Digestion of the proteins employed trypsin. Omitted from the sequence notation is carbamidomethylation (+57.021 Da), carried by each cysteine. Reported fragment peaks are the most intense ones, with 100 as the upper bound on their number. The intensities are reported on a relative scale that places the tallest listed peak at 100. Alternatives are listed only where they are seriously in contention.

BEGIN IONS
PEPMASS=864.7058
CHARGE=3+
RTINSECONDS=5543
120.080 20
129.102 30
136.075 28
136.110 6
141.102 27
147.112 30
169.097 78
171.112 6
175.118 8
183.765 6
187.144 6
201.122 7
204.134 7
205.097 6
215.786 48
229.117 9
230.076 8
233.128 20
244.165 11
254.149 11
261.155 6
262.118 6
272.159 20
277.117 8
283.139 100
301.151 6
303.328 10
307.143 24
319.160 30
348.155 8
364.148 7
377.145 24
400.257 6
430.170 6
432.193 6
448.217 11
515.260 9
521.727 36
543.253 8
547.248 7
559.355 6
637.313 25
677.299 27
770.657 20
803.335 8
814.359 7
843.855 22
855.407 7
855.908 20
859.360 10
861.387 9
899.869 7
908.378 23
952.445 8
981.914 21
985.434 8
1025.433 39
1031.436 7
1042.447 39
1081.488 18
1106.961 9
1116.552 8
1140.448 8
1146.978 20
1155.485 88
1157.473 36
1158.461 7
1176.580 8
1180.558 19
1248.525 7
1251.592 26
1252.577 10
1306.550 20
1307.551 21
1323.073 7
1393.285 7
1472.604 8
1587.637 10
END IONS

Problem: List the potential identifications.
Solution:
1. PANPYSFEVDDSIDGGNHGNAQCK: near certain, 99%

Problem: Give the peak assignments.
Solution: 147.11 y1, 307.14 y2, 677.30 y6, 814.36 y7, 985.43 y9, 1042.45 y10, 521.73 y10 2+, 1157.47 y11, 1472.60 y14, 1587.64 y15, 843.86 y16 2+, 908.38 y17 2+, 981.91 y18 2+, 1025.43 y19 2+, 1106.96 y20 2+, 1155.49 y21 2+, 770.66 y21 3+, 169.10 b2, 283.14 b3, 543.25 b5, 129.10 y1-H2O, 1140.45 y11-NH3, 899.87 y17-NH3 2+, 1146.98 y21-NH3 2+, 141.10 a2, 515.26 a5, 201.12 internal-SI, 229.12 internal-EV, 230.08 internal-DGG, 277.12 internal-FE, 348.16 internal-PYS, 364.15 internal-SFE, 120.08 imm. F, 136.08 imm. Y